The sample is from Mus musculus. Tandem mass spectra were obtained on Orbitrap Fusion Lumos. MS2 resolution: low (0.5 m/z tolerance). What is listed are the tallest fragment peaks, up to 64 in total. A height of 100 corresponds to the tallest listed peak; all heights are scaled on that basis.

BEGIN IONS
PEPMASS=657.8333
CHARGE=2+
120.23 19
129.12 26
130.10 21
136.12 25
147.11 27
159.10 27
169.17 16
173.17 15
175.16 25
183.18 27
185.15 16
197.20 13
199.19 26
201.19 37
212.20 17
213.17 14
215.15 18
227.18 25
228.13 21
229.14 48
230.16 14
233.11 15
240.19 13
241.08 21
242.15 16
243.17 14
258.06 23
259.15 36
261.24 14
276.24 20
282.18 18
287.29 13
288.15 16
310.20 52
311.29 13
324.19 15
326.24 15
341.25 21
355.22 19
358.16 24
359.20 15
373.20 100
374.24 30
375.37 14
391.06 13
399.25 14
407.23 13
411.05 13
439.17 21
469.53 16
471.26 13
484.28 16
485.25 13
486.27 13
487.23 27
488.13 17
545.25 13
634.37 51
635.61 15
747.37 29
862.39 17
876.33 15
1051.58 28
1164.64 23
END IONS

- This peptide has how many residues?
  11 residues in total.

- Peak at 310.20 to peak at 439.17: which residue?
  The difference is 128.97, which corresponds to glutamate (E), residue mass 129.04.

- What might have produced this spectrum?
  [-17.0265]-QVVEEIFNPEK 0.99

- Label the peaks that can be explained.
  {"y3": 373.20, "b3": 310.20, "y5": 634.37, "y2-NH3": 259.15, "y6": 747.37, "y1": 147.11, "a2": 183.18, "y4": 487.23, "y1-H2O": 129.12, "b4": 439.17, "y2": 276.24, "y3-H2O": 355.22, "a3": 282.18, "y7": 876.33}

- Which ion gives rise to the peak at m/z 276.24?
  Peak m/z 276.24 -> y2: the last 2 residues (EK), charge 1+.